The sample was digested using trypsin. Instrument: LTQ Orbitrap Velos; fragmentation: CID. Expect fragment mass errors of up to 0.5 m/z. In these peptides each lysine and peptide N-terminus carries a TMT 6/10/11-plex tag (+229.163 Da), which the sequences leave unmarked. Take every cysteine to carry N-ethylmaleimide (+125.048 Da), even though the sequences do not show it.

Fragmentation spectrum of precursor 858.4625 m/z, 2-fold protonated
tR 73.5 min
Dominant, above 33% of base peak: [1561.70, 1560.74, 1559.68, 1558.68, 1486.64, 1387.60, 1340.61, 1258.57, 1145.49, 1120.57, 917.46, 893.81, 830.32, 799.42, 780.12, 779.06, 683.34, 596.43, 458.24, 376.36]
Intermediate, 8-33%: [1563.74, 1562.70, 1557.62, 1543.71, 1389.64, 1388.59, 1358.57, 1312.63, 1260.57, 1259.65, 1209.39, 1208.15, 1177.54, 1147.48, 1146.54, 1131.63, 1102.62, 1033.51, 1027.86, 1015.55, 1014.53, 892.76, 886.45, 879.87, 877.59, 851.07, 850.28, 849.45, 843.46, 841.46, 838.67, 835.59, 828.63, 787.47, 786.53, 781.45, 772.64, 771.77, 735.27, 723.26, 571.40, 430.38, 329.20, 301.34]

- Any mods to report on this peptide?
  No reportable modification.

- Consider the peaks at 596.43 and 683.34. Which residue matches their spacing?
  Observed difference: 86.91. Matching residue: serine (S). Residue mass: 87.03.

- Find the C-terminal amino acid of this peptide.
  Residue: lysine (K).

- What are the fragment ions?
  - y1, 376.36
- y3, 596.43
- y4, 683.34
- y5, 830.32
- y6, 917.46
- y7, 1145.49
- y8, 1258.57
- y9, 1387.60
- b1, 329.20
- b2, 458.24
- b3, 571.40
- b4, 799.42
- b5, 886.45
- b6, 1033.51
- b7, 1120.57
- b8, 1177.54
- b9, 1340.61
- b4-H2O, 781.45
- b6-H2O, 1015.55
- a1, 301.34
- a2, 430.38
- a9, 1312.63
- prec-H2O(2+), 849.45
- y7 M+1, 1146.54
- y8 M+1, 1259.65
- y9 M+1, 1388.59

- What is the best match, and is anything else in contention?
  VELCSFSGYK, 99%